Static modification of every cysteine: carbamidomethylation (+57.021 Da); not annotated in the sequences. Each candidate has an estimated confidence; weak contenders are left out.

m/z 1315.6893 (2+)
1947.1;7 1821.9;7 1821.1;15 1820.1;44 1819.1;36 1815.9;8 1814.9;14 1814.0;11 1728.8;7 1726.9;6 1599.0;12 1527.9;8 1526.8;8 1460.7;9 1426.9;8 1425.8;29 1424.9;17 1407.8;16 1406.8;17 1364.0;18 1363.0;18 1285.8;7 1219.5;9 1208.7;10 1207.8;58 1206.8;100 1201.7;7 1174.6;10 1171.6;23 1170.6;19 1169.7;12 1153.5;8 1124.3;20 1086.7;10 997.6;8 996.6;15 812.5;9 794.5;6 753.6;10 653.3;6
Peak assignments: 753.6 (y7+); 996.6 (y10+ +SGV); 1206.8 (y12+ +PI); 653.3 (y13++ +V); 1363.0 (y14+ +G); 1819.1 (y18+); 1947.1 (y19+ +Q); 1174.6 (y23++); 812.5 (b8+); 1153.5 (b11+ +PML); 1424.9 (b14+ +DGV); 1460.7 (y15-NH3+); 794.5 (b8-H2O+); 1406.8 (b14-H2O+); 997.6 (y10+ 13C); 1207.8 (y12+ 13C); 1364.0 (y14+ 13C); 1820.1 (y18+ 13C)
Best hit: VLATPAMQPMLDGVPISGVTGGLSYR (fairly high)
Modifications: none
Calculated monoisotopic mass: 2629.3608 Da
Error: +1.2 ppm
Explained intensity: 60%
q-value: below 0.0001
Observed mass: 2629.364 Da
Order not shown by the fragments: V1-A3, T4-M7, P9-L11, P15-I16, S17-V19, T20-R26

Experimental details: Species of origin: Cutibacterium granulosum DSM 20700. Protease: trypsin. Tandem mass spectra were obtained on Orbitrap Fusion Lumos by means of CID fragmentation. Fragment tolerance: 0.5 m/z.